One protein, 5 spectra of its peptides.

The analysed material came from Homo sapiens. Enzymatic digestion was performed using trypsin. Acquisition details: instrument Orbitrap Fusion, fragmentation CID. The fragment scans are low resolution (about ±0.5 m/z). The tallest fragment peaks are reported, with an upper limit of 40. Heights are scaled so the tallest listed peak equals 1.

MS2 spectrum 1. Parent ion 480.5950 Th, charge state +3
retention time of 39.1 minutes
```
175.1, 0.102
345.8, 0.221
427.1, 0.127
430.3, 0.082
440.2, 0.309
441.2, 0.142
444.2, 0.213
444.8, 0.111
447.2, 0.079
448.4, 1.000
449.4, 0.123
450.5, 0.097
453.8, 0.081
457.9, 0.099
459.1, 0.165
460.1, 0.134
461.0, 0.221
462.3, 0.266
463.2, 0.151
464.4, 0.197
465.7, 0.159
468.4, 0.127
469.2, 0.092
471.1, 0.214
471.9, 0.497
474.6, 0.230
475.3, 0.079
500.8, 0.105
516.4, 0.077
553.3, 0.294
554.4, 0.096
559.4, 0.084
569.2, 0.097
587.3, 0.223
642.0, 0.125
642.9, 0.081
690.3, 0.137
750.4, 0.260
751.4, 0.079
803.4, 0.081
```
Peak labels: 175.1 [y1], 345.8 [y5^2], 427.1 [y6^2], 440.2 [y3], 444.2 [b6^2], 474.6 [p-H2O^3], 500.8 [b7^2], 516.4 [b3], 553.3 [y4], 554.4 [y4 iso1], 587.3 [b4], 690.3 [y5], 750.4 [b5], 751.4 [b5 iso1]
Match: (tmt)-ANTAYHLHQR (prob. 99%)

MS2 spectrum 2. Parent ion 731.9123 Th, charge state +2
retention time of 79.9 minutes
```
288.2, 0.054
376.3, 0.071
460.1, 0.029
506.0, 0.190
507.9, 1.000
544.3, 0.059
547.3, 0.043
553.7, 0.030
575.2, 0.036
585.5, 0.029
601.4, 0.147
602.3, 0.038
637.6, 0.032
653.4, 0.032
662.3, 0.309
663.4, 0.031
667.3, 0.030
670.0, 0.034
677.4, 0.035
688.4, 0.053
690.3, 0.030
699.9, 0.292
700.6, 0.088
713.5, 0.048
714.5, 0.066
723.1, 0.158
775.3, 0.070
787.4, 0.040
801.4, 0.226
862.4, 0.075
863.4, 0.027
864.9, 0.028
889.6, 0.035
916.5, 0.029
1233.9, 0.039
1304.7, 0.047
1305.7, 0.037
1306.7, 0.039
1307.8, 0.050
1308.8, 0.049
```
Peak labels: 376.3 [y1], 547.3 [b3], 601.4 [y3], 602.3 [y3 iso1], 662.3 [b4], 663.4 [b4 iso1], 688.4 [y4], 723.1 [p-H2O^2], 775.3 [b5], 801.4 [y5], 862.4 [b6], 863.4 [b6 iso1], 916.5 [y6]
Match: (tmt)-STEDLSPQK(tmt) (prob. 99%)

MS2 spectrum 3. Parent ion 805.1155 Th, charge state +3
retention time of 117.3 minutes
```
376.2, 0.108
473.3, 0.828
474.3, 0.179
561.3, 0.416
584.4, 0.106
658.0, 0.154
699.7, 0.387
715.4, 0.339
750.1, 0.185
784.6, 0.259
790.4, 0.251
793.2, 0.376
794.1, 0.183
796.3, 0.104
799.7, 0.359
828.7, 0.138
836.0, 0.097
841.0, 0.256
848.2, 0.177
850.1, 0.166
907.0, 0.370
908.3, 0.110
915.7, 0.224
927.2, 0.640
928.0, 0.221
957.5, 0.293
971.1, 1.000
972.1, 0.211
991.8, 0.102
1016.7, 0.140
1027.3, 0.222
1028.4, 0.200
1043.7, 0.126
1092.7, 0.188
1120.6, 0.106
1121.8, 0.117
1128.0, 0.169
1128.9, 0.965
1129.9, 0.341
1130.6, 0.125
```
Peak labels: 376.2 [y1], 473.3 [y2], 474.3 [y2 iso1], 561.3 [b3], 584.4 [y3-NH3], 699.7 [b10^2], 715.4 [y4], 750.1 [b11^2], 784.6 [b12-H2O^2], 793.2 [b12^2], 828.7 [y5], 841.0 [b13-H2O^2], 850.1 [b13^2], 907.0 [b14^2], 915.7 [y6], 927.2 [y14^2], 971.1 [b15^2], 991.8 [y15^2], 1016.7 [y7], 1027.3 [y16^2]
Match: (tmt)-MAEMRPPLIETSINQPK(tmt) (prob. 99%)

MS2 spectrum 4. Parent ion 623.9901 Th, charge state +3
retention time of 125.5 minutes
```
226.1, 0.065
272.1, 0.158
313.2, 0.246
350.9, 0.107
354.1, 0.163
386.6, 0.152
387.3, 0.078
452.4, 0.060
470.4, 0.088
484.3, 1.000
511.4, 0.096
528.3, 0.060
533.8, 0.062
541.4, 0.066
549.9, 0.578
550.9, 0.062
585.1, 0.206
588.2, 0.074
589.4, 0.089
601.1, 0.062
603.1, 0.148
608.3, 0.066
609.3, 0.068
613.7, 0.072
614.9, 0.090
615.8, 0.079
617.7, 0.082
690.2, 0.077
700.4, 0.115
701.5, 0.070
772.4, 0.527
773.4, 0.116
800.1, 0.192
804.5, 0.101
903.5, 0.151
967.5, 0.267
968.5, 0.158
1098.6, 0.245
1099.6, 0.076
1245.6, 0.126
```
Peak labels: 272.1 [y2], 313.2 [y5^2], 386.6 [y6^2], 452.4 [y7^2], 484.3 [b6^2], 511.4 [y4-NH3], 528.3 [y4], 533.8 [y8^2], 549.9 [b7^2], 589.4 [b3], 608.3 [y5-NH3], 772.4 [y6], 773.4 [y6 iso1], 800.1 [b11^2], 804.5 [b5], 903.5 [y7], 967.5 [b6], 968.5 [b6 iso1], 1098.6 [b7], 1099.6 [b7 iso1], 1245.6 [b8]
Match: (tmt)-M(ox)VLTNYMFPQQPR (prob. 99%)

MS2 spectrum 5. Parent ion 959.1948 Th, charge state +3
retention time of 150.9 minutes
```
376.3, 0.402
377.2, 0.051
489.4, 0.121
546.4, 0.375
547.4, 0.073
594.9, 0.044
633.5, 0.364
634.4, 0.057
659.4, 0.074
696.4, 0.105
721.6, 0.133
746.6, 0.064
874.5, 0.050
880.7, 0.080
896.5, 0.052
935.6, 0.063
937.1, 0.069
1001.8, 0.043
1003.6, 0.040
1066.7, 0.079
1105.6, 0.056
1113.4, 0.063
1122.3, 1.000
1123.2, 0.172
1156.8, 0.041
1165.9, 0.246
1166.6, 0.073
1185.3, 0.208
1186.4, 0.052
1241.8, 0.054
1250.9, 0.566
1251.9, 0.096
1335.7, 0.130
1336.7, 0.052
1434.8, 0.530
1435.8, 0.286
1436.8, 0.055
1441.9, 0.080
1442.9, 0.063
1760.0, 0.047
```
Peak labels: 376.3 [y1], 377.2 [y1 iso1], 489.4 [y2], 546.4 [y3], 547.4 [y3 iso1], 633.5 [y4], 634.4 [y4 iso1], 721.6 [y11^2], 746.6 [y5], 874.5 [y6], 880.7 [b14^2], 937.1 [b15^2], 1001.8 [b16^2], 1003.6 [y7], 1105.6 [b8], 1122.3 [b18^2], 1156.8 [b19-H2O^2], 1165.9 [b19^2], 1185.3 [b20-H2O^2], 1241.8 [b21-H2O^2], 1250.9 [b21^2], 1335.7 [b10], 1336.7 [b10 iso1], 1434.8 [b11], 1435.8 [b11 iso1], 1441.9 [y11], 1442.9 [y11 iso1], 1760.0 [b14]
Match: (tmt)-LDLGSNEFTEVPEVLEQLSGLK(tmt) (prob. 99%)

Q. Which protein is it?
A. Erbin (ERBIN, Q96RT1).

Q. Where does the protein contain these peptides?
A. LDLGSNEFTEVPEVLEQLSGLK (189-210), MVLTNYMFPQQPR (420-432), MAEMRPPLIETSINQPK (609-625), STEDLSPQK (852-860), ANTAYHLHQR (1038-1047).

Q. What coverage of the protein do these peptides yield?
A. 71 of 1412 residues (5%).